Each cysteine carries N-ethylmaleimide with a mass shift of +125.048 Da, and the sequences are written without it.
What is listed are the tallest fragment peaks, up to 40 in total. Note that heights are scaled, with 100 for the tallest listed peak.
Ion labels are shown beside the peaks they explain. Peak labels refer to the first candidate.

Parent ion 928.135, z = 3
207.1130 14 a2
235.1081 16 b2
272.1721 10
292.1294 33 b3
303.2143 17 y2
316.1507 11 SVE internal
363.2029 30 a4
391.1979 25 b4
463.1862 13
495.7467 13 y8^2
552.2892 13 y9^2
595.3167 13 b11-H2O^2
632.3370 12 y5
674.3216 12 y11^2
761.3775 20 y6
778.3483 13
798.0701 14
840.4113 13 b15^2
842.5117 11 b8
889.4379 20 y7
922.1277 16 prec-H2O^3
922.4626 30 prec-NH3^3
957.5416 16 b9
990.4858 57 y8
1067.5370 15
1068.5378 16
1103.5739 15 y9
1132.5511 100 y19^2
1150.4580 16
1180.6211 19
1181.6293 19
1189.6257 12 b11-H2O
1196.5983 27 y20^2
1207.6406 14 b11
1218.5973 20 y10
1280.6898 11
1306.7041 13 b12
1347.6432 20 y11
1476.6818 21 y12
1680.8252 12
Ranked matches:
#1 SFGVKPILDYSVEEDITQEEAEKR (prob. 99%)
Modifications: none
Theoretical neutral mass: 2781.3709 Da
Matched intensity: 80%
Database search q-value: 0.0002
Taxon: Drosophila melanogaster
Stretches of unproven order: S1-F2, P6-L8, Y10-S11, E20-E22, K23-R24

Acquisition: The sample was taken from Drosophila melanogaster. Proteins were digested with trypsin. The instrument in this experiment was Q Exactive Plus; ions were fragmented by HCD.